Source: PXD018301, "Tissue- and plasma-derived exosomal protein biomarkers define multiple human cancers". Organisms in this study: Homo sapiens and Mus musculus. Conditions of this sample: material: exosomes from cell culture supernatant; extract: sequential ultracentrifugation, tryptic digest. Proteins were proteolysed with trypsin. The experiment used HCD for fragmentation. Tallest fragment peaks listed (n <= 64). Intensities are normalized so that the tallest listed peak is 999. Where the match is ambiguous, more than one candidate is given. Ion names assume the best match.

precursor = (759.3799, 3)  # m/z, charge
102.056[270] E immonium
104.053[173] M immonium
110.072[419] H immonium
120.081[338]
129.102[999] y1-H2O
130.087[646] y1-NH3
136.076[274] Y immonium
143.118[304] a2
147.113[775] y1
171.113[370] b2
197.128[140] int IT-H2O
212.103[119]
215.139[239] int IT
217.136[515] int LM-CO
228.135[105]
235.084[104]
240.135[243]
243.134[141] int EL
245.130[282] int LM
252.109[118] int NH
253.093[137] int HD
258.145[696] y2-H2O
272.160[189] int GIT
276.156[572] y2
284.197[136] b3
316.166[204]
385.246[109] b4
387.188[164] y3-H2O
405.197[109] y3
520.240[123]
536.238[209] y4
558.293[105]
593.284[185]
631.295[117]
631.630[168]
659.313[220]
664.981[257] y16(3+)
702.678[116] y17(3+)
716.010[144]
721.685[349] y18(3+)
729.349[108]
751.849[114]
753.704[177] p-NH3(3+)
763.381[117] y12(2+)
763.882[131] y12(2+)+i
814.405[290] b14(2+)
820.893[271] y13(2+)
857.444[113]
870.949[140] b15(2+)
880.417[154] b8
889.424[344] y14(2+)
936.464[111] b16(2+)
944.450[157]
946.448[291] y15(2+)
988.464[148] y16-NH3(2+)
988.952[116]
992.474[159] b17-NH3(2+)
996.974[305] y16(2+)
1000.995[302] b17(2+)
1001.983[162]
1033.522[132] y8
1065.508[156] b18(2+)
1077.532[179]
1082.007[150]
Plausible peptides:
1. IGITNHDEYSLVRELMEEK | secure
Modified residues: none; Monoisotopic mass: 2275.1154 Da; Intensity explained: 78%; Bonds covered: 14 of 18